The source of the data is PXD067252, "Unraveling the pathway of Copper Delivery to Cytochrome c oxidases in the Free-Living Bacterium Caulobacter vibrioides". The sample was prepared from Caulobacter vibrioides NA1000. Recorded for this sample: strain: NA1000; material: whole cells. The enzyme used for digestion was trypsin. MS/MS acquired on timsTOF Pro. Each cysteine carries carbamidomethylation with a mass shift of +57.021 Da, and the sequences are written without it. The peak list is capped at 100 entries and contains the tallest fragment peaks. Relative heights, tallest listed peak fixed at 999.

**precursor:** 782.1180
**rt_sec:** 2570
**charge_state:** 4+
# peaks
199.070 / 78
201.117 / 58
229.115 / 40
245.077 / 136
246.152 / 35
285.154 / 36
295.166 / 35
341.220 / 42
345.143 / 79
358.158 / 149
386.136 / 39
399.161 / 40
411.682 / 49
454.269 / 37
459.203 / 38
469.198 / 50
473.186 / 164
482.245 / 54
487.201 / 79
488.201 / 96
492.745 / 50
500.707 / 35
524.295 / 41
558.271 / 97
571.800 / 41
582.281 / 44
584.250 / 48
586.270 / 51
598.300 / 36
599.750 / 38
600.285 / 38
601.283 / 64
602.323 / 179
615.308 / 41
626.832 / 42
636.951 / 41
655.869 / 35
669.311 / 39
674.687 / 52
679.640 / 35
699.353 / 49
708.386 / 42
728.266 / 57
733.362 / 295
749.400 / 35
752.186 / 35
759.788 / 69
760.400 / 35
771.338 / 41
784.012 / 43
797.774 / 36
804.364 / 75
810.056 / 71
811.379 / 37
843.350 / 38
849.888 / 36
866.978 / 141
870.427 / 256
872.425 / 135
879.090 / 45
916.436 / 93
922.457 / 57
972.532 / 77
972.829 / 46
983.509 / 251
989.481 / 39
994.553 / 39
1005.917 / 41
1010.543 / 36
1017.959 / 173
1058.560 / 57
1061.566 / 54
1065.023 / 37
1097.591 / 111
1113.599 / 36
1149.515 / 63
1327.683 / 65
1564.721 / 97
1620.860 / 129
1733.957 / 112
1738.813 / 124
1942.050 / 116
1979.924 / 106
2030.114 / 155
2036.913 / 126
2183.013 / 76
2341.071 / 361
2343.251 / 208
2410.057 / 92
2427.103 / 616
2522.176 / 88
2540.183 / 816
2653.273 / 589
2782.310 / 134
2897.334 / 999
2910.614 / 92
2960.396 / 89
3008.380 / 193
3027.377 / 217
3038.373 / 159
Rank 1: VEDELLSGTFPFRDEYEDIHMNIEAR - 0.90
Modified residues: none
Bonds covered: 11 of 25
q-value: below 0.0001
Source protein: Argininosuccinate lyase (argH, Q9A683)
Residues: 63-88
Neutral mass: 3124.443 Da
Order taken from the database: V1-E2, S7-F10, P11-D18, N22-E24, A25-R26
Peaks accounted for: 246.152 [y2], 602.323 [y5], 733.362 [y6], 870.427 [y7], 983.509 [y8], 1017.959 [y16²⁺], 2427.103 [y20], 2540.183 [y21], 2653.273 [y22], 2782.310 [y23], 2897.334 [y24], 229.115 [b2], 473.186 [b4], 586.270 [b5], 699.353 [b6], 2410.057 [y20-NH3], 2522.176 [y21-H2O], 3008.380 [y25-H2O], 558.271 [a5], 245.077 [ED internal], 358.158 [DEL internal], 487.201 [EDEL internal]